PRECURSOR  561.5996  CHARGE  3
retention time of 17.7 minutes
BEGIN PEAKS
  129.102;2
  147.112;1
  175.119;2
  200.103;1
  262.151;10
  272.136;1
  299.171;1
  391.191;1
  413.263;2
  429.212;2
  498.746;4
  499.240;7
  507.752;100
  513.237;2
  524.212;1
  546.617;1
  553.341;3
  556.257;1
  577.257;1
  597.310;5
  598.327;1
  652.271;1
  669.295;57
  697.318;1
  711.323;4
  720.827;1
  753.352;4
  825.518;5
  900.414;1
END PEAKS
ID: AGPGDRDPPSRGEESR, 0.90
Elemental formula: C66H107N25O27; Explained intensity: 85%; Source protein: RNA-binding protein FXR2 (Fxr2, Q9WVR4); Species: Mus musculus
Peak assignments:
m/z 175.119: y1
m/z 262.151: y2
m/z 272.136: internal DR
m/z 391.191: y3
m/z 498.746: y9-H2O++
m/z 499.240: y9-NH3++
m/z 507.752: y9++
m/z 556.257: y10-H2O++
m/z 577.257: y5
m/z 652.271: b7-NH3
m/z 669.295: b7
m/z 711.323: b14++
m/z 720.827: y13-NH3++
m/z 900.414: y8-NH3

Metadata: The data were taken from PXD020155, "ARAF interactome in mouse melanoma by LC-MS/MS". Sampled organism(s): Mus musculus. Sample conditions: strain: NRAS-mutated mouse melanoma cells; material: cultured melanoma cells; medium: HAM F-12 with 10% fetal bovine serum; extract: anti-ARAF immunoprecipitation, on-bead tryptic digest. Peptides were produced with trypsin as the protease. The mass spectrometer used was Q Exactive HF-X, with HCD as the fragmentation method.